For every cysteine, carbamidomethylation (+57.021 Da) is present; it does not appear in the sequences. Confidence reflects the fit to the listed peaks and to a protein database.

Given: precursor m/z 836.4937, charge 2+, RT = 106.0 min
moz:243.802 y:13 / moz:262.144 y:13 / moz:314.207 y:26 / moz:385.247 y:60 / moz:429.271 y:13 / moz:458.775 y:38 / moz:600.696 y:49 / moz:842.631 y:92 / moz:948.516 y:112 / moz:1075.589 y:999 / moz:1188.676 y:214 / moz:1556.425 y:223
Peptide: TLVAVLPAYLNALTGR
ID confidence: 0.90
Could also be: n/a
Mods: none | Calculated monoisotopic mass: 1670.9719 Da | Precursor error: +0.5 ppm | Share of listed intensity explained: 70% | Bond coverage: 4 of 15 | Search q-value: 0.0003 | Precursor neutral mass: 1670.973 Da
Matched peaks:
moz:243.802 y:13 ann:? / moz:262.144 y:13 ann:? / moz:314.207 y:26 ann:b3 / moz:385.247 y:60 ann:b4 / moz:429.271 y:13 ann:? / moz:458.775 y:38 ann:? / moz:600.696 y:49 ann:? / moz:842.631 y:92 ann:? / moz:948.516 y:112 ann:? / moz:1075.589 y:999 ann:y10 / moz:1188.676 y:214 ann:y11 / moz:1556.425 y:223 ann:?

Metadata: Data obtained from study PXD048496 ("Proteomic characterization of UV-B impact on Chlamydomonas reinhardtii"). Sample source (organism): Chlamydomonas reinhardtii. Experimental condition: material: cells, membrane-enriched pellet; treatment: UV-B; time: 16 h; medium: High Salt Medium. Proteins were cut into peptides with trypsin. Note that the instrument was Q Exactive HF.